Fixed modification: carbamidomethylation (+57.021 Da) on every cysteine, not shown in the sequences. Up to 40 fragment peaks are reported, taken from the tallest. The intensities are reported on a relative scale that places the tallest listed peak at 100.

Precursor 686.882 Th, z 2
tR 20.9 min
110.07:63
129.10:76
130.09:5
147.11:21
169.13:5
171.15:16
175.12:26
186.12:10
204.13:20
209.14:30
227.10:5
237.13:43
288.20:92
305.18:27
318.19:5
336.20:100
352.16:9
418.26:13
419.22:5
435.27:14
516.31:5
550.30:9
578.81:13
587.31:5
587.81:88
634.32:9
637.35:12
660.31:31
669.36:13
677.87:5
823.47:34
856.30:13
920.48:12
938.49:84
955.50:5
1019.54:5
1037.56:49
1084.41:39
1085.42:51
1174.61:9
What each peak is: Imm-H = 110.07, y1-H2O = 129.10, y1-NH3 = 130.09, y1 = 147.11, a2 = 171.15, y2-H2O = 186.12, y2 = 204.13, internal VH-CO = 209.14, internal VH = 237.13, y3 = 305.18, b3-H2O = 318.19, b3 = 336.20, internal HVN[Deamidated] = 352.16, y4 = 418.26, b4 = 435.27, b5 = 550.30, y11-H2O(2+) = 578.81, y11(2+) = 587.81, y12(2+) = 637.35, precursor-H2O(2+) = 677.87, y8 = 823.47, y9-H2O = 920.48, y9 = 938.49, b9 = 955.50, y10-H2O = 1019.54, y10 = 1037.56, y11 = 1174.61
Ranking:
- VVHVN[Deamidated]GYGKITGK (confidence 99%)
Monoisotopic mass: 1371.7510 Da | Share of listed intensity explained: 72% | Bond coverage: 9 of 12 | Precursor neutral mass: 1371.749 Da

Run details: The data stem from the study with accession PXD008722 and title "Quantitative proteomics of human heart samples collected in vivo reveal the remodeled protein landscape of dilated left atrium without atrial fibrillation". Derived from Homo sapiens. The sample: material: right atrium biopsy; clinical group: mitral valve regurgitation; fraction: 9. Proteins were subjected to digestion with trypsin. Recorded with HCD fragmentation (instrument: Q Exactive).